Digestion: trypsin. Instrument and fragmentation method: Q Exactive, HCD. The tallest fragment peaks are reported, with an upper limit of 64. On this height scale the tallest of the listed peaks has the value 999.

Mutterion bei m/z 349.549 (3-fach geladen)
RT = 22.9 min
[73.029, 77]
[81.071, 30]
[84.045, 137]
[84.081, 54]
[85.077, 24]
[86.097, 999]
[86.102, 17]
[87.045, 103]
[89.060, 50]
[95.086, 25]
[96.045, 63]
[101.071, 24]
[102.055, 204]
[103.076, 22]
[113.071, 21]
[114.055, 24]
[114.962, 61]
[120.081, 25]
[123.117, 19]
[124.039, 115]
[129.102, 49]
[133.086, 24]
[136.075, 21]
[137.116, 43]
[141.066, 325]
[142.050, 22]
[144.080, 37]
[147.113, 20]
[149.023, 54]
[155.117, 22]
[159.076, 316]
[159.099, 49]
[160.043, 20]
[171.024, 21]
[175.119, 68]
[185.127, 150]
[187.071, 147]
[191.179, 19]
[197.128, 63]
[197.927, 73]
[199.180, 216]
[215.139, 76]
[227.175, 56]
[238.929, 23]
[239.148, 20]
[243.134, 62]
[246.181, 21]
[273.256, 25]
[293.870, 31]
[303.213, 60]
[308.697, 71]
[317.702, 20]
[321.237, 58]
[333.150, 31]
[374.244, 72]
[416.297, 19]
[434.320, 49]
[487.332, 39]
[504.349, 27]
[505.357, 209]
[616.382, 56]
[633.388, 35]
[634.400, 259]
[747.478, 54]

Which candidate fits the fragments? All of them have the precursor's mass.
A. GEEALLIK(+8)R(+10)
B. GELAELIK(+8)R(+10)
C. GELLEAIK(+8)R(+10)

Answer: C

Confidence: 99%
Labelled peaks:
86.097	immonium L/I
159.076	a2
634.400	y5
199.180	internal LL-CO
505.357	y4
102.055	immonium E
185.127	y1
187.071	b2
84.045	immonium E-H2O
215.139	internal EL-CO
374.244	y6^2
308.697	y5-H2O^2
243.134	internal EL
321.237	y2
227.175	internal LL
747.478	y6
434.320	y3
317.702	y5^2